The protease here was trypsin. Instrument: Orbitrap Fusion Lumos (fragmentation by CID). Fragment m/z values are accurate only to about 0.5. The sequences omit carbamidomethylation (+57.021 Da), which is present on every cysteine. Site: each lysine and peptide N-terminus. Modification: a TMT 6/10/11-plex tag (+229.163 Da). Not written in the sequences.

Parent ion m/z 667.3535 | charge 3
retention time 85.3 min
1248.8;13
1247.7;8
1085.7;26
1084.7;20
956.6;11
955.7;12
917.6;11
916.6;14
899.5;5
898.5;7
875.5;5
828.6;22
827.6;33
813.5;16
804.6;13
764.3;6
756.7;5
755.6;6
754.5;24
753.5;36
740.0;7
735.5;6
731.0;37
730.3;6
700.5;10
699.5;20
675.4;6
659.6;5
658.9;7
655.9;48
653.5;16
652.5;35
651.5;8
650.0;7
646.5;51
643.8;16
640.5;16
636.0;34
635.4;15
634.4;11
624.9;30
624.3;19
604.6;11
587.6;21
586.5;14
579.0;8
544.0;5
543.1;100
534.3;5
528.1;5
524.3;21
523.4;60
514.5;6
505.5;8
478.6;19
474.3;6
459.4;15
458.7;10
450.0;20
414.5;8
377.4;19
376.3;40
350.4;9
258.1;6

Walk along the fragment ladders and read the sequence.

With m/z 667.3535 and charge 3+, the precursor has a neutral mass of 1999.039 Da.

From the C-terminus, the y series, with water plus one proton (19.018) as its origin:
y1 376.3: +357.3 = K(+229.16)
y2 523.4: +147.1 = possibly F, or M(+15.99)
y3 652.5: +129.1 = E
y4 753.5: +101.0 = T
y5 916.6: +163.1 = Y
What remains between the final y ion and the whole peptide (MH+)? 1083.4 = an open gap

b fragments, read from the N-terminus, starting with one proton (1.007):
b? 586.5: +585.5 = an open gap
b? 699.5: +113.0 = L/I
b? 827.6: +128.1 = Q
b? 955.7: +128.1 = Q
b? 1084.7: +129.0 = E
b? 1247.7: +163.0 = Y

Reading, N- to C-terminus: [gap 585.5]LQQEYTE[gap 147.1]K (unresolved stretches are given as masses). I and L are not distinguished.

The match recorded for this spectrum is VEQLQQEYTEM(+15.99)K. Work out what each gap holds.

585.5 = (+229.16)-VEQ (calculated 585.333)
147.1 = M(+15.99) (calculated 147.035)
Calculated mass 1999.034 Da; observed 1999.039 Da.

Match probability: 99%
Labelled peaks:
m/z 350.4: b4(2+)
m/z 376.3: y1
m/z 478.6: b6(2+)
m/z 505.5: y2-H2O
m/z 514.5: y6-H2O(2+)
m/z 523.4: y2
m/z 524.3: y2 13C
m/z 543.1: b7(2+)
m/z 586.5: b3
m/z 587.6: y7(2+)
m/z 634.4: y3-H2O
m/z 635.4: y3-NH3
m/z 651.5: y8(2+)
m/z 652.5: y3
m/z 653.5: y3 13C
m/z 699.5: b4
m/z 700.5: b4 13C
m/z 735.5: y4-H2O
m/z 753.5: y4
m/z 827.6: b5
m/z 828.6: b5 13C
m/z 898.5: y5-H2O
m/z 916.6: y5
m/z 955.7: b6
m/z 1084.7: b7
m/z 1247.7: b8